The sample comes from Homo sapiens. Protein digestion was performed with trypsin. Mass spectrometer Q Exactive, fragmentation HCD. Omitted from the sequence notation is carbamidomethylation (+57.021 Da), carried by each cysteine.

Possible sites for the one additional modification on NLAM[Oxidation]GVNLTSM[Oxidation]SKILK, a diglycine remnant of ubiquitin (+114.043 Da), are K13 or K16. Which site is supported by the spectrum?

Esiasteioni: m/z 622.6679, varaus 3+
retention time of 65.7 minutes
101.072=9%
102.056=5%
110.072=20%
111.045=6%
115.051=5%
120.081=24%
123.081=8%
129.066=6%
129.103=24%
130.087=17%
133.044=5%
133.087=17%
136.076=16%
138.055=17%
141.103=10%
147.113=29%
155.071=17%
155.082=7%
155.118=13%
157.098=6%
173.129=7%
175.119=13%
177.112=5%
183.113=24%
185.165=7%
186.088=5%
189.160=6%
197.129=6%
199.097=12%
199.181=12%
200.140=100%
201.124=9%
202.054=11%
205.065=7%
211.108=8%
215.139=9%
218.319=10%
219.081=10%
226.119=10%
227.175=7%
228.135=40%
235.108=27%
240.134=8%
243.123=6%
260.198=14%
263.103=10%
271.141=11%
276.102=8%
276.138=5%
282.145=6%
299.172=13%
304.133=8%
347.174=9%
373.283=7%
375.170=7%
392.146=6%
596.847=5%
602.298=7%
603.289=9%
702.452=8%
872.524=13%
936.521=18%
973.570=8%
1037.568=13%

It is on K13, making the peptide NLAM[Oxidation]GVNLTSM[Oxidation]SK[GG]ILK. Localization to K13 is in line with y1 at 147.113, y2 at 260.198 and y3 at 373.283; localization to K16 is not.

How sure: 99%
Annotated peaks: 129.10 (y1-H2O), 130.09 (y1-NH3), 147.11 (y1), 200.14 (a2), 211.11 (b2-NH3), 228.14 (b2), 260.20 (y2), 271.14 (internal GVN), 276.10 (internal AM[Oxidation]G), 282.15 (b3-NH3), 299.17 (b3), 304.13 (internal M[Oxidation]GV), 373.28 (y3), 375.17 (internal AM[Oxidation]GV), 602.30 (b6), 702.45 (y5), 872.52 (y7-CH4SO), 936.52 (y7), 973.57 (y8-CH4SO), 1037.57 (y8)